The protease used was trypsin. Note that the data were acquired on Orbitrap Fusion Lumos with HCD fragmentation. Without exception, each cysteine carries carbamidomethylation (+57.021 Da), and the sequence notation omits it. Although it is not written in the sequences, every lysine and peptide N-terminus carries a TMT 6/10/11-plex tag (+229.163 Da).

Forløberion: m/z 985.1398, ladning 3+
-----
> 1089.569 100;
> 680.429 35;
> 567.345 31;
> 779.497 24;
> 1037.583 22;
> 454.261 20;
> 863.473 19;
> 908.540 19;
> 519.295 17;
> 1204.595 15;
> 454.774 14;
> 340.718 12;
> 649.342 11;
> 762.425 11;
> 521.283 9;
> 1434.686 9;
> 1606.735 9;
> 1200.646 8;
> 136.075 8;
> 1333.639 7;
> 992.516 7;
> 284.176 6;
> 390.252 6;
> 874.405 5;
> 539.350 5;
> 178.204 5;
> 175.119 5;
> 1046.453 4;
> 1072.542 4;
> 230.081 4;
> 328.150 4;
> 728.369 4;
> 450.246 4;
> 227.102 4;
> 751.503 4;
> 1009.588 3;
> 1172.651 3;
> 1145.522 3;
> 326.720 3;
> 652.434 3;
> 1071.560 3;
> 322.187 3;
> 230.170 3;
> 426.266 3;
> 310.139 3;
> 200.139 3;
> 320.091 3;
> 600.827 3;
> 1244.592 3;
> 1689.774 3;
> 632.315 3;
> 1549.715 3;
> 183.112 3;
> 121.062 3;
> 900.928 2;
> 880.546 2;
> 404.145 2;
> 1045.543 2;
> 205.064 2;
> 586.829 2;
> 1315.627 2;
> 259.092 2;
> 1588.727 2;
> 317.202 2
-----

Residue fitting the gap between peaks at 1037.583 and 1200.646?
The gap amounts to 163.063; the matching residue is tyrosine (Y) at residue mass 163.063.

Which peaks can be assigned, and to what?
175.119 y1 | 322.187 y2 | 450.246 y3 | 521.283 y4 | 649.342 y5 | 762.425 y6 | 863.473 y7 | 992.516 y8 | 1089.569 y9 | 1204.595 y10 | 1333.639 y11 | 1434.686 y12 | 1549.715 y13 | 1606.735 y14 | 317.202 b1 | 454.261 b2 | 567.345 b3 | 284.176 b3²⁺ | 680.429 b4 | 340.718 b4²⁺ | 779.497 b5 | 390.252 b5²⁺ | 908.540 b6 | 454.774 b6²⁺ | 1037.583 b7 | 519.295 b7²⁺ | 1200.646 b8 | 600.827 b8²⁺ | 632.315 y5-NH3 | 1071.560 y9-H2O | 1072.542 y9-NH3 | 1315.627 y11-H2O | 1588.727 y14-H2O | 1689.774 y15-CH4SO | 426.266 a2 | 539.350 a3 | 652.434 a4 | 751.503 a5 | 880.546 a6 | 1009.588 a7 | 1172.651 a8 | 205.064 internal M(ox)G | 227.102 internal PE | 259.092 internal EE | 310.139 internal PET-H2O | 320.091 internal M(ox)GD | 328.150 internal PET | 136.075 imm. Y | 230.170 whole tag

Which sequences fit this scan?
#1 SHLLVEEYM(ox)GDTEDPETLQAQFR 99%

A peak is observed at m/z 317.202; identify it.
m/z 317.202 corresponds to b1, i.e. the first residue (S), charge 1+.